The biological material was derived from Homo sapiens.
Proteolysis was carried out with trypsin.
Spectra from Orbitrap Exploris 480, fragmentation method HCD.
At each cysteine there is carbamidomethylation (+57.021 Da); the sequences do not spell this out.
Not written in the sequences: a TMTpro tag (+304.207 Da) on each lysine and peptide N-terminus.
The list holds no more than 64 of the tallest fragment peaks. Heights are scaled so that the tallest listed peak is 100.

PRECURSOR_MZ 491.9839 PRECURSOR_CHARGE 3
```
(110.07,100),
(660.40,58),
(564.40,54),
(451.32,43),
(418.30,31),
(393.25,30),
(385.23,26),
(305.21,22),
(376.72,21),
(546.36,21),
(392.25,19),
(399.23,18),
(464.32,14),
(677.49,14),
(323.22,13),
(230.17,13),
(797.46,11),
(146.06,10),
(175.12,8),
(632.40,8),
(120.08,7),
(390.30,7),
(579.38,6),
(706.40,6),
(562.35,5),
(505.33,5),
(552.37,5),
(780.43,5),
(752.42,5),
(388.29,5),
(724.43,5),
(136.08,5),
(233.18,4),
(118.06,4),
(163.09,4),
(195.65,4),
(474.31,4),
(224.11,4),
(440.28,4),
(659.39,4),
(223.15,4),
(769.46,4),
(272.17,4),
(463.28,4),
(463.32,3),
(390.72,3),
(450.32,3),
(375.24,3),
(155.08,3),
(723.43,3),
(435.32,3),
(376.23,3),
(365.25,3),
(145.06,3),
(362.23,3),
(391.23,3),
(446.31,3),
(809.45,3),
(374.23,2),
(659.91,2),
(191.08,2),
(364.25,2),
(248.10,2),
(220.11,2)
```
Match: LQNHILK, 0.99
PTMs: only the fixed ones
Formula: C55[13C]14H118N14[15N]4O16
Mass error: -1.7 ppm
Share of listed intensity explained: 57%
Bonds covered: 6 of 6
From protein: Periostin (POSTN, Q15063)
Position in protein: 429-435
Precursor neutral mass: 1472.930 Da
Residues the ladder does not order: none
Explained peaks: imm H (110.07), whole tag (305.21), a1 (390.30), b4-NH3++ (390.72), b4++ (399.23), b1 (418.30), y1 (451.32), b2 (546.36), y2 (564.40), a3 (632.40), b3 (660.40), y3 (677.49), a4 (769.46), b4-NH3 (780.43), b4 (797.46)